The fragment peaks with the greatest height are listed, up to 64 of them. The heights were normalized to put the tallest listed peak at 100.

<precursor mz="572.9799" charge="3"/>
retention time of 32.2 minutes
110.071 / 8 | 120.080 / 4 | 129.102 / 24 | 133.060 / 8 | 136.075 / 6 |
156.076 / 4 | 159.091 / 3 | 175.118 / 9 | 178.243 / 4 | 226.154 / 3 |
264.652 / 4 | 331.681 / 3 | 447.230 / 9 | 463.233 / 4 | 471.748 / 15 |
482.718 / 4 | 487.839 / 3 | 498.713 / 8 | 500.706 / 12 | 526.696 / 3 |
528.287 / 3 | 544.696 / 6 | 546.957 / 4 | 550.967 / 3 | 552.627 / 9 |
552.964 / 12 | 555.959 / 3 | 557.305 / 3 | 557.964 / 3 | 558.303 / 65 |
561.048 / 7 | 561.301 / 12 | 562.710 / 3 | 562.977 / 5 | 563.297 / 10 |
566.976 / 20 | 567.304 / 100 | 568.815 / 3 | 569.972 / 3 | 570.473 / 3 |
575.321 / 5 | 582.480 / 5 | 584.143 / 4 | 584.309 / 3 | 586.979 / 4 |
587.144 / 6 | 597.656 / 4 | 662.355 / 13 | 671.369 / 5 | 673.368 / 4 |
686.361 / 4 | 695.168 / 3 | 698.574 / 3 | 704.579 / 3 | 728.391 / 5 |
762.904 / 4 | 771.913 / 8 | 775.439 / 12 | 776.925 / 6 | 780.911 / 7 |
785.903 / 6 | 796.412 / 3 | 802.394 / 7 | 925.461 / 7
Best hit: TNRRVWELSKANSR
How sure: 0.99
Could also be: none in contention
Elemental formula: C72H121N27O22; Mass error: -0.0 ppm; Intensity explained: 57%; Protein: Antithrombin-III (SERPINC1, P01008); Location: 76-89; Observed mass: 1715.918 Da; Residues the ladder does not order: T1-R3, V5-E7
Marked peaks:
precursor-NH3+++ 567.304
y5-NH3 558.303
precursor-H2O+++ 566.976
b7++ 471.748
y6 662.355
y7 775.439
b9-NH3++ 563.297
y4 447.230
y1 175.118
b13++ 771.913
b7-NH3 925.461
b12++ 728.391
b11++ 671.369
y5 575.321
y11++ 673.368
b4++ 264.652
b7-NH3++ 463.233
b13-H2O++ 762.904
b8++ 528.287
b6-NH3 796.412
W immonium 159.091
y6++ 331.681

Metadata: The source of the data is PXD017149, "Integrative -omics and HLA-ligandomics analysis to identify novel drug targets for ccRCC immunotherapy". This one is from Homo sapiens. Conditions of this sample: material: tumor tissue; clinical group: clear cell renal cell carcinoma; extract: HLA class II peptides (Tü39 and L243 immunoprecipitation). The peptides were measured without protease digestion. Acquisition: HCD on LTQ Orbitrap.